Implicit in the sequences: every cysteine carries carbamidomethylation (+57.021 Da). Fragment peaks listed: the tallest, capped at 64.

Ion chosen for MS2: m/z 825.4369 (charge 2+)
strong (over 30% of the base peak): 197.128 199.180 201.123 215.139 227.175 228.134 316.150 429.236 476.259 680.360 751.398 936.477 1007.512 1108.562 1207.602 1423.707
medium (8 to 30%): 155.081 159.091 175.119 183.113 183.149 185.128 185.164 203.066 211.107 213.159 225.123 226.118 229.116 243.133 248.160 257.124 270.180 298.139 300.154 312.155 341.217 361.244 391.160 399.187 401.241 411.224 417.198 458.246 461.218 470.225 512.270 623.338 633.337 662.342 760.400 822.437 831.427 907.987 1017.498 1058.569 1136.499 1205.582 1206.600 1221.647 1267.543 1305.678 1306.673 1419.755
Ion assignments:
248.160  y2
361.244  y3
623.338  y5
680.360  y6
751.398  y7
822.437  y8
936.477  y9
1007.512  y10
1108.562  y11
1221.647  y12
1423.707  y14
227.175  b2
429.236  b4
411.224  b4-H2O
199.180  a2
401.241  a4
183.113  LS-H2O internal
197.128  LT-H2O internal
201.123  LS internal
203.066  SD internal
215.139  LT internal
229.116  DL internal
257.124  ANA internal
298.139  LSD-H2O internal
316.150  LSD internal
391.160  AGFD internal
417.198  SDLT internal
Interpretation: ILSDLTANAAGFDLTK
Estimated probability: 99%
Chemical formula: C73H120N18O25; Calculated mass: 1648.8672 Da; Precursor mass error: -4.8 ppm; Bonds covered: 11 of 15; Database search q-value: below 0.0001; Species: Ruegeria pomeroyi; Order not fixed by the main ion series: S3-D4, F12-D13, T15-K16

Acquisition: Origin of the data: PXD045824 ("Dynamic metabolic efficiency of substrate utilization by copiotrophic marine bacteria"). Species in the dataset: Alteromonas macleodii and Ruegeria pomeroyi DSS-3. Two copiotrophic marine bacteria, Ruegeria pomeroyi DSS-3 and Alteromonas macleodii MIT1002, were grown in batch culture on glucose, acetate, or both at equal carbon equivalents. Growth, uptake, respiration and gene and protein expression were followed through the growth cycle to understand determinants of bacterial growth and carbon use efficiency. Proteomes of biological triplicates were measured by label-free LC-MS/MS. Experimental condition: strain: DSS-3; material: cells; medium: glucose + acetate. enzyme=trypsin. Mass spectrometer used: Orbitrap Fusion.